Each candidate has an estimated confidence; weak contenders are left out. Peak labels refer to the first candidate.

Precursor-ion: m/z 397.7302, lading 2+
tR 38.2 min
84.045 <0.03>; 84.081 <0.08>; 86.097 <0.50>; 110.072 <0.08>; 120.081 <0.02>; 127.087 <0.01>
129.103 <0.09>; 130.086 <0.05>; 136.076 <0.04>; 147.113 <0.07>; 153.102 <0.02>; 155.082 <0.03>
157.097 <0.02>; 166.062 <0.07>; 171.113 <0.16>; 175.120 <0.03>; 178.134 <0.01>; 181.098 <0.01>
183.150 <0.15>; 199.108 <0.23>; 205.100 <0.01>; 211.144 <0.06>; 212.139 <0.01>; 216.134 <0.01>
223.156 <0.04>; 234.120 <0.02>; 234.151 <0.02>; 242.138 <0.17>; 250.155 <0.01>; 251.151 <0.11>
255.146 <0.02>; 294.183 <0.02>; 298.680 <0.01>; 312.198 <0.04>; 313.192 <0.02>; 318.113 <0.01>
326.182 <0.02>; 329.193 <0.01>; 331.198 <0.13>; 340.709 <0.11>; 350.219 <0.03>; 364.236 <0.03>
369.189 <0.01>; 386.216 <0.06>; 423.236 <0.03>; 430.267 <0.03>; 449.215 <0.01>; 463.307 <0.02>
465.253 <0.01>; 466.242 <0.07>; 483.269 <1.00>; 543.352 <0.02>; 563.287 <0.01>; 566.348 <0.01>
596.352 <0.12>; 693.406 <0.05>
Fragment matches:
| m/z | ion |
|---|---|
| 175.120 | y1 |
| 329.193 | y3 |
| 386.216 | y4 |
| 483.269 | y5 |
| 242.138 | y5^2 |
| 596.352 | y6 |
| 298.680 | y6^2 |
| 693.406 | y7 |
| 199.108 | b2 |
| 255.146 | y2-NH3 |
| 369.189 | y4-NH3 |
| 466.242 | y5-NH3 |
| 181.098 | b2-H2O |
| 294.183 | b3-H2O |
| 171.113 | a2 |
| 127.087 | internal PG-CO |
| 155.082 | internal PG |
| 183.150 | internal PI-CO |
| 211.144 | internal PI |
| 86.097 | Imm-L/I |
Top candidate: TPIPGGPR
P(correct): 0.99
Mods: none | Elemental formula: C35H59N11O10 | Monoisotopic mass: 793.4446 Da | Precursor error: +1.5 ppm | Share of listed intensity explained: 67% | Backbone bonds with an ion: 6 of 7 | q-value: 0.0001 | Stretches of unproven order: G6-P7
Looks chimeric with: IHLVPSK, 2+, precursor 397.25. Ions: y1 147.113, b2 251.151, y3 331.198, b3 364.236, y4 430.267, b4 463.307, y5 543.352

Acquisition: This sample is of Bombyx mori origin. The sample: material: whole animal; time: pupa, day 3 post-pupation; stage: pupa. Proteins were cut into peptides with trypsin. Fragmentation by HCD; spectra measured on Orbitrap Exploris 480.